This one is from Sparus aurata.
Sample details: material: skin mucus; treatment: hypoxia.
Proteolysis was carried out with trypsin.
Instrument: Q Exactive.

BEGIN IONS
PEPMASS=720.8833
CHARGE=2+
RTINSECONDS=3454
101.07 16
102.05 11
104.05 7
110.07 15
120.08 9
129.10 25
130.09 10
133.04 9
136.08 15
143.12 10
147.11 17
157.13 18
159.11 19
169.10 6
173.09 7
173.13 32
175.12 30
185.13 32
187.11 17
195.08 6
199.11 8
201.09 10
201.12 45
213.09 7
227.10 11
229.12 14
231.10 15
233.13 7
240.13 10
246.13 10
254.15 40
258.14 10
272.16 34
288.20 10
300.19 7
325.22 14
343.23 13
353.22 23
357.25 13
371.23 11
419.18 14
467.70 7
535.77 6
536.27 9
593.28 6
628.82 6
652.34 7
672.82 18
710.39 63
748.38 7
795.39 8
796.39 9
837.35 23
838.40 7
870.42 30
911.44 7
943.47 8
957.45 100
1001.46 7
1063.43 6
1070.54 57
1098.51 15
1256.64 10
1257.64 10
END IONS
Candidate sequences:
1) LASVLSC[+57.0215]PTSHLR | 99%
Mods: carbamidomethylation on C7 | Molecular formula: C61H105N19O19S | Calculated mass: 1439.7555 Da | Error: -2.4 ppm | Intensity explained: 63% | Precursor neutral mass: 1439.752 Da | Residues whose order the peaks leave open: L1-A2, P8-H11
Peak labels:
ion	m/z
Imm-H	110.07
Imm-C(cam)	133.04
a2	157.13
SV-CO internal	159.11
SV-H2O internal	169.10
LS-CO internal	173.13
y1	175.12
b2	185.13
SV internal	187.11
PT internal	199.11
LS internal	201.12
ASV-H2O internal	240.13
b3-H2O	254.15
ASV internal	258.14
b3	272.16
y2	288.20
SVL internal	300.19
a4	343.23
b4-H2O	353.22
b4	371.23
y9++	535.77
y11++	628.82
y6	710.39
y7	870.42
y8	957.45
y9	1070.54
y11	1256.64
y11 iso1	1257.64